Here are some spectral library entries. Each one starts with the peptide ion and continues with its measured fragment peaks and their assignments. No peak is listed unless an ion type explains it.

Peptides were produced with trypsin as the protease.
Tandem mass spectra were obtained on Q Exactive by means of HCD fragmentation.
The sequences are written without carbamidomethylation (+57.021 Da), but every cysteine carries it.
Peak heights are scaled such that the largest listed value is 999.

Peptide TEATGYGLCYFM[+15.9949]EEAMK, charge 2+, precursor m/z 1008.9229
147.1126	232	y1
173.0919	149	internal-AT
203.1024	574	a2
231.0972	999	b2
278.1528	183	y2
284.1237	185	b3-H2O
302.1342	400	b3
349.1895	203	y3
442.1935	224	b5-H2O
478.2323	200	y4
607.2754	166	y5
690.3125	170	y6-CH4SO
754.3101	139	y6
837.3809	177	y7-CH4SO
901.3798	192	y7
1000.4427	162	y8-CH4SO
1064.4376	153	y8
1160.4788	274	y9-CH4SO
1224.4720	284	y9
1330.5808	343	y11-CH4SO
1331.5848	358	y11-CH4SO isotope
1394.5765	304	y11
1395.5801	332	y11 isotope
Certainty: 99%